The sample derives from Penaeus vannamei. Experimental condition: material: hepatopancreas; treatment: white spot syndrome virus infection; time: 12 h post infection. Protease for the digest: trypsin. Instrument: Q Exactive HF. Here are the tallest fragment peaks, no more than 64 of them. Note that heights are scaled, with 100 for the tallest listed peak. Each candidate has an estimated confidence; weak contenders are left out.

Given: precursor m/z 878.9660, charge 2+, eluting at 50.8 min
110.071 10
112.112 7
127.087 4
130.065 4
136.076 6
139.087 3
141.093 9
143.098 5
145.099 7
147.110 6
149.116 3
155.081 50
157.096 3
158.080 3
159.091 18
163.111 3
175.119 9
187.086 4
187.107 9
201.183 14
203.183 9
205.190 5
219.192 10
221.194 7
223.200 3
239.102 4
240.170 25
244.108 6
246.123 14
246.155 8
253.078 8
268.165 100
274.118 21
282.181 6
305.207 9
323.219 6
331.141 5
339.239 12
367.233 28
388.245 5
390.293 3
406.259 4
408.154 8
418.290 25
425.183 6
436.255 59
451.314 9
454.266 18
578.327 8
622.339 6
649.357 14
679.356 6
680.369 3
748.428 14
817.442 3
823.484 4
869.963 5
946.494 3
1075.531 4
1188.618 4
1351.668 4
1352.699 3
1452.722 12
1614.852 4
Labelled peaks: 175.119 [y1 +R]; 246.155 [y2 +A]; 817.442 [y7]; 946.494 [y8 +E]; 1075.531 [y9 +E]; 1188.618 [y10 +L]; 1351.668 [y11 +Y]; 406.259 [b1 +(itraq8)-T]; 869.963 [p-18^2]; 136.076 [Y immonium]
Peptide: (itraq8)-TYLEESILEEAR 90%
PTMs: an iTRAQ 8-plex tag on the N-terminus; Molecular formula: C70[13C]7H125N18[15N]O27; Calculated mass: 1755.9197 Da; Explained intensity: 7%; Bonds covered: 7 of 11